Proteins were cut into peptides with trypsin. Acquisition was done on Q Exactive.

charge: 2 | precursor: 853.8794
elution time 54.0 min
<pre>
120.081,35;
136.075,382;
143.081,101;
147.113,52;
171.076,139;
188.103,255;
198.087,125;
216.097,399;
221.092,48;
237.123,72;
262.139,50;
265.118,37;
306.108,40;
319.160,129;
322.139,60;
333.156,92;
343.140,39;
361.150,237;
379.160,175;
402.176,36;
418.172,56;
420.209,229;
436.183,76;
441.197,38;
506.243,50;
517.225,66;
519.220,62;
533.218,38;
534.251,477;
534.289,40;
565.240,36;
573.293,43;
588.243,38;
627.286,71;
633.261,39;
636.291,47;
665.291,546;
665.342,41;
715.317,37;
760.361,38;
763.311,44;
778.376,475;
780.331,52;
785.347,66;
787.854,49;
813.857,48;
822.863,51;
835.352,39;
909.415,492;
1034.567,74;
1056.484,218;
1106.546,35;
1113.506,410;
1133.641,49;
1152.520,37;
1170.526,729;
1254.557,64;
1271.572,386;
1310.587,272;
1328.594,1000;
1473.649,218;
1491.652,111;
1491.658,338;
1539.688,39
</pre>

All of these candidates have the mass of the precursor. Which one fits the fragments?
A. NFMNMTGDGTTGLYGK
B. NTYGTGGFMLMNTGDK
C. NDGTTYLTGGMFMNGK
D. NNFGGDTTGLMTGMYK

Candidate B.

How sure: very strong
Peaks accounted for: imm(F) (120.081) | imm(Y) (136.075) | y1 (147.113) | a2 (188.103) | b2-H2O (198.087) | b2 (216.097) | int YG (221.092) | int TY-CO (237.123) | y2 (262.139) | int TY (265.118) | y3 (319.160) | int TYG (322.139) | b3-H2O (361.150) | b3 (379.160) | b4-H2O (418.172) | y4 (420.209) | b4 (436.183) | y5-NH3 (517.225) | b5-H2O (519.220) | y5 (534.251) | y12-H2O²⁺ (627.286) | b7-H2O (633.261) | y12²⁺ (636.291) | y6 (665.291) | y7-H2O (760.361) | y7 (778.376) | b8-H2O (780.331) | y15-H2O²⁺ (787.854) | y8 (909.415) | y9 (1056.484) | y10 (1113.506) | y11-H2O (1152.520) | y11 (1170.526) | y12-NH3 (1254.557) | y12 (1271.572) | y13-H2O (1310.587) | y13 (1328.594) | y14-H2O (1473.649) | y14 (1491.658)